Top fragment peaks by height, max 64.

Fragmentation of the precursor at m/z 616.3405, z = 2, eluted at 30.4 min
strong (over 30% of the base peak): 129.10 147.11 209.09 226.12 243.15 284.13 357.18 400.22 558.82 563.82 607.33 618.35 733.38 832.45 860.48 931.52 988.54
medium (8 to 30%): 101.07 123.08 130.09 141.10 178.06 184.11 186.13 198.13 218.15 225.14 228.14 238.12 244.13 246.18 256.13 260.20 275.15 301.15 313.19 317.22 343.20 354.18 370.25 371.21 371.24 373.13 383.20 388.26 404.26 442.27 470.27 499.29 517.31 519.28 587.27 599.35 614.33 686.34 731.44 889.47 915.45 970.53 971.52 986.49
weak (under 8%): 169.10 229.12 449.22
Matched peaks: y1 +K at 147.11, y2 +V at 246.18, y3 +A at 317.22, y6 +ATE at 618.35, y7 +D at 733.38, y8 +V at 832.45, y9 +V at 931.52, y10++ +K(cam) at 558.82, b2 +DK(cam) at 301.15, b3 +V at 400.22, b4 +V at 499.29, b5 +D at 614.33, b8 +ATE at 915.45, b9 +A at 986.49, y1-H2O at 129.10, y1-NH3 at 130.09, b2-NH3 at 284.13, b3-NH3 at 383.20, b8-H2O++ at 449.22, prec-H2O++ at 607.33
Possible identities: {"DK(cam)VVDATEAVK": "tentative, 45%", "(cam)-DKVVDATEAVK": "speculative, 25%"}

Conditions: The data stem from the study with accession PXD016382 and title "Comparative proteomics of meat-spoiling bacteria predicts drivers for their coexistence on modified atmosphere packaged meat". Experimental condition: material: bacterial cells; medium: meat simulation medium; time: exponential growth phase. Peptides were produced with trypsin as the protease. Run on Q Exactive HF-X, fragmented with HCD.